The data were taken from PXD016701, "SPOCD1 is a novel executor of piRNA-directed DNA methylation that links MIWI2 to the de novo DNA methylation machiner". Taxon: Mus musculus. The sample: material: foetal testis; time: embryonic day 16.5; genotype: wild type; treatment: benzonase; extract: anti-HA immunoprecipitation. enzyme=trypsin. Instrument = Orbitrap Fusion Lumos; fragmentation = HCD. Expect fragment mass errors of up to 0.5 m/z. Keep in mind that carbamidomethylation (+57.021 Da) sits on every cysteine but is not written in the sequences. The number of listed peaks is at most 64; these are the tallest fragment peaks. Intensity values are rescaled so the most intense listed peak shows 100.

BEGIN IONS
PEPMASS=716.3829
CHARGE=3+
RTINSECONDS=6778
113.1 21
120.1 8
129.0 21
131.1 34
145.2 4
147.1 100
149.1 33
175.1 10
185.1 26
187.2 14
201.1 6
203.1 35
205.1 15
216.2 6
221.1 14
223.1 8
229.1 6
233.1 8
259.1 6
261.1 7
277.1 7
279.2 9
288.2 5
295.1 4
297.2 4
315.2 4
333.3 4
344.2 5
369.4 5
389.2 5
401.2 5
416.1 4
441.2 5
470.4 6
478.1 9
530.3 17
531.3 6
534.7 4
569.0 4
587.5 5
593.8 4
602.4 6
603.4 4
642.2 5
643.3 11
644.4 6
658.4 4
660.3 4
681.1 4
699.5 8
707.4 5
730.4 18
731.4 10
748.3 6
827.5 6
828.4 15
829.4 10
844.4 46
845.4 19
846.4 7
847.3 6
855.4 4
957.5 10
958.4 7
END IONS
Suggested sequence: FLQEETVSQQINSIELLR
P(correct): 99%
Theoretical neutral mass: 2146.1270 Da | Precursor mass error: -0.1 ppm | Explained intensity: 34% | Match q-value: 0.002 | Protein: Olfactomedin-like protein 2B (Olfml2b, Q3V1G4) | Neutral mass: 2146.127 Da | Residues whose order the peaks leave open: F1-L2, E4-T6, V7-Q10
Peak annotations: y1+ (175.1); y2+ (288.2); y3+ (401.2); y3++ (201.1); y4+ (530.3); y5+ (643.3); y6+ (730.4); y7+ (844.4); y8+ (957.5); b2+ (261.1); b2++ (131.1); b3+ (389.2); b6+ (748.3); a2+ (233.1); imm F (120.1); y4+ M+1 (531.3); y5+ M+1 (644.4); y6+ M+1 (731.4); y7+ M+1 (845.4); y8+ M+1 (958.4)